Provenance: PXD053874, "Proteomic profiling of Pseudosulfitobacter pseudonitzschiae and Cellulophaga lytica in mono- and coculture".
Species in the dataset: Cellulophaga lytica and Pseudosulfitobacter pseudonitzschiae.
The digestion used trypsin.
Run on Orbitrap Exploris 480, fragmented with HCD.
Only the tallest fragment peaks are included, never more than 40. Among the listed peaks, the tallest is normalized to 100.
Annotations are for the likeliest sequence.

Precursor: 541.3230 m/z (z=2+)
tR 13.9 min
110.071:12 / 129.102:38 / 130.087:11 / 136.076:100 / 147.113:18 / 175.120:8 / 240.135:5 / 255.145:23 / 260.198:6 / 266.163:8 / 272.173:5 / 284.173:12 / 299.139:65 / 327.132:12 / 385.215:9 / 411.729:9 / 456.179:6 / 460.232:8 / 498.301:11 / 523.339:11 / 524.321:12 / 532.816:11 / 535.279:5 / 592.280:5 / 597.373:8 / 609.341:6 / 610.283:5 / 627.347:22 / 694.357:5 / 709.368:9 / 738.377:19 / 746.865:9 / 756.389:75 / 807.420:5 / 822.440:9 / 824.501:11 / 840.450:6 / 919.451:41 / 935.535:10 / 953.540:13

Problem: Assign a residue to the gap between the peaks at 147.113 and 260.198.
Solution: The residue matching the gap of 113.085 is leucine or isoleucine (L/I), residue mass 113.084.

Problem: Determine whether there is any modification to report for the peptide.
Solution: None to report.

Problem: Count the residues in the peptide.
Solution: The peptide is 9 residues long.

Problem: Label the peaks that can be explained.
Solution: 110.071 imm H, 129.102 y1-H2O, 130.087 y1-NH3, 147.113 y1, 240.135 b2-H2O, 260.198 y2, 411.729 b7^2, 532.816 precursor-NH3^2, 597.373 y5, 709.368 b6, 822.440 b7, 824.501 y7, 935.535 b8, 953.540 y8

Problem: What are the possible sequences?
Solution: KENISHLLK - 99%
Another precursor seems to contribute: YYEELTHK, 2+, precursor 541.76. Ions: 284.173 y2, 327.132 b2, 456.179 b3, 627.347 y5, 756.389 y6, 919.451 y7